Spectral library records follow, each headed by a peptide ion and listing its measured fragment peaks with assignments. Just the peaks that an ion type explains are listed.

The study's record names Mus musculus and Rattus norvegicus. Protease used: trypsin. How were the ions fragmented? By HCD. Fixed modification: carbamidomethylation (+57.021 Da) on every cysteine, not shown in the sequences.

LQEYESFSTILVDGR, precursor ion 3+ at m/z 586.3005
120.082 / 100% <immonium F>
559.322 / 76% <y5>
232.141 / 73% <y2>
446.238 / 46% <y4>
175.120 / 23% <y1>
242.151 / 23% <b2>
136.077 / 23% <immonium Y>
672.403 / 17% <y6>
347.170 / 15% <y3>
860.492 / 13% <y8>
371.196 / 12% <b3>
187.145 / 11% <int TI-CO>
750.330 / 10% <b6>
215.139 / 10% <int TI>
102.056 / 10% <immonium E>
258.110 / 10% <int QE>
225.124 / 9% <b2-NH3>
199.182 / 9% <int IL-CO>
265.120 / 8% <int EY-CO>
158.093 / 8% <y1-NH3>
275.103 / 8% <int EY-H2O>
293.116 / 8% <int EY>
227.178 / 7% <int IL>
663.300 / 7% <b5>
773.449 / 7% <y7>
330.143 / 6% <y3-NH3>
185.166 / 6% <int LV-CO>
732.317 / 5% <b6-H2O>
101.072 / 5% <immonium Q>
429.211 / 5% <y4-NH3>
213.159 / 5% <int LV>
197.129 / 5% <int TI-H2O>
Probability correct: 99%

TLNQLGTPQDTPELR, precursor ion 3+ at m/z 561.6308
187.144 / 100% <a2>
730.377 / 78% <y6>
514.301 / 67% <y4>
615.347 / 61% <y5>
288.204 / 54% <y2>
243.109 / 48% <int NQ>
215.139 / 47% <b2>
175.120 / 46% <y1>
478.246 / 37% <y8++>
341.146 / 30% <int PQD>
257.652 / 29% <y4++>
469.734 / 28% <y8-NH3++>
226.119 / 28% <int PQ>
199.108 / 28% <int TP>
101.072 / 26% <immonium Q>
841.409 / 24% <y7-NH3>
858.442 / 24% <y7>
356.193 / 21% <int LNQ>
417.248 / 16% <y3>
457.242 / 16% <b4>
243.133 / 15% <int EL>
955.489 / 14% <y8>
937.470 / 14% <y8-H2O>
171.112 / 11% <int LG>
712.363 / 11% <y6-H2O>
442.192 / 11% <int TPQD>
197.129 / 9% <b2-H2O>
112.087 / 8% <immonium R-NH3>
Probability correct: 99%

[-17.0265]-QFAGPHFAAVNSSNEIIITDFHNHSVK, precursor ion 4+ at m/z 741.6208
910.423 / 100% <b9>
839.385 / 52% <b8>
1009.497 / 33% <b10>
1084.523 / 27% <y9>
244.093 / 20% <int NE>
1198.606 / 19% <y10 isotope>
621.279 / 19% <b6>
768.343 / 19% <b7>
1197.612 / 18% <y10>
656.349 / 18% <y11++ isotope>
120.081 / 18% <immonium F>
599.306 / 17% <y10++>
655.852 / 17% <y11++>
147.113 / 17% <y1>
1310.689 / 13% <y11>
712.388 / 13% <y12++>
129.103 / 13% <y1-H2O>
868.445 / 12% <y7>
199.181 / 12% <int II-CO>
357.178 / 12% <int NEI>
983.477 / 12% <y8>
227.177 / 12% <int II>
584.316 / 11% <y5>
202.083 / 11% <int NS>
542.763 / 11% <y9++>
434.725 / 10% <y7++>
110.072 / 10% <immonium H>
833.933 / 10% <y14++>
1123.537 / 10% <b11>
130.087 / 9% <y1-NH3>
331.126 / 9% <int SNE>
243.135 / 9% <int EI>
102.056 / 8% <immonium E>
215.140 / 8% <int IT>
596.785 / 8% <b12-H2O++>
184.073 / 7% <int NS-H2O>
330.147 / 7% <b3>
877.445 / 7% <y15++>
Probability correct: 99%

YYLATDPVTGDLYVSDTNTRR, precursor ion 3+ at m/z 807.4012
847.431 / 100% <y15++>
299.141 / 58% <a2>
136.076 / 47% <immonium Y>
327.135 / 43% <b2>
1048.034 / 25% <y19++ isotope>
990.989 / 19% <y18++>
612.822 / 18% <y10++>
1047.526 / 16% <y19++>
955.472 / 12% <y17++>
647.361 / 12% <y5>
440.218 / 11% <b3>
904.939 / 9% <y16++>
185.129 / 8% <int LA>
838.918 / 7% <y15-NH3++>
175.120 / 7% <y1>
749.376 / 7% <y13++>
277.157 / 5% <int YL>
324.188 / 4% <y5++>
249.161 / 4% <int YL-CO>
401.208 / 4% <int LATD>
470.224 / 4% <int PVTGD>
216.098 / 4% <int TN>
698.846 / 3% <y12++>
1038.510 / 3% <y19-H2O++>
157.135 / 3% <int LA-CO>
Probability correct: 99%

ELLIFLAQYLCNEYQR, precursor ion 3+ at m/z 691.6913
869.359 / 100% <y6>
136.076 / 79% <immonium Y>
982.439 / 45% <y7>
243.135 / 39% <b2>
215.140 / 38% <a2>
709.328 / 32% <y5>
1145.509 / 32% <y8>
466.244 / 32% <y3>
175.120 / 31% <y1>
120.081 / 28% <immonium F>
356.221 / 22% <b3>
261.160 / 22% <int IF>
233.166 / 20% <int IF-CO>
200.104 / 19% <int AQ>
451.292 / 17% <b4-H2O>
338.210 / 14% <b3-H2O>
595.280 / 13% <y4>
303.178 / 12% <y2>
852.336 / 12% <y6-NH3>
616.373 / 11% <b5>
374.244 / 11% <int LIF>
101.072 / 11% <immonium Q>
133.043 / 11% <immonium C(cam)>
598.359 / 10% <b5-H2O>
249.160 / 8% <int YL-CO>
469.304 / 8% <b4>
199.181 / 8% <int LL-CO>
227.176 / 8% <int LL>
729.460 / 8% <b6>
1344.605 / 8% <y10>
404.123 / 8% <int CNE>
313.189 / 7% <int LAQ>
1273.562 / 7% <y9>
628.288 / 7% <y9-H2O++>
332.196 / 7% <int FLA>
363.168 / 7% <int AQY>
800.498 / 6% <b7>
225.124 / 6% <b2-H2O>
487.333 / 6% <int LLIF>
185.129 / 5% <int LA>
711.447 / 5% <b6-H2O>
460.256 / 5% <int FLAQ>
277.156 / 5% <int YL>
476.249 / 4% <int LAQY>
275.080 / 4% <int CN>
292.130 / 4% <int QY>
102.056 / 4% <a1>
157.134 / 4% <int LA-CO>
Probability correct: 99%